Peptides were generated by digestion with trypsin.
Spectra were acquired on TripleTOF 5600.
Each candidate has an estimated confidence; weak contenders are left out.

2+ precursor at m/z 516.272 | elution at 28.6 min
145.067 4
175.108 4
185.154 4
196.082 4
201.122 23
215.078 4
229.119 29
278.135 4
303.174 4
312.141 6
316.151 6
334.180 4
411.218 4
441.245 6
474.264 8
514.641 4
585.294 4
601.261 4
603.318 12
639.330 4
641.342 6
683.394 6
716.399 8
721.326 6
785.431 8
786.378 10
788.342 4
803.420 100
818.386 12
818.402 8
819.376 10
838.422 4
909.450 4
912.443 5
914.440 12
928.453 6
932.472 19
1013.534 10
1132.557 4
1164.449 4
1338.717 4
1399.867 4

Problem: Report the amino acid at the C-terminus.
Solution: R, arginine.

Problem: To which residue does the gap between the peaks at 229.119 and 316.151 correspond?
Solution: The step is 87.032; serine (S) has residue mass 87.032 and matches it.

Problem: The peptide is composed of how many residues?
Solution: Length: 9 residues.

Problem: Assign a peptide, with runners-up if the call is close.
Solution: VESLEEVAR
Posterior probability: 99%
Could also be: n/a

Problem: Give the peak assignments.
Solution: 474.264 y_4, 603.318 y_5, 716.399 y_6, 803.420 y_7, 932.472 y_8, 229.119 b_2, 316.151 b_3, 786.378 b_7, 585.294 y_5-H2O, 785.431 y_7-H2O, 914.440 y_8-H2O, 411.218 b_4-H2O, 201.122 a_2

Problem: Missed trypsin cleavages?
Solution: Count: 0.

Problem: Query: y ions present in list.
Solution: y4, y5, y6, y7 and y8.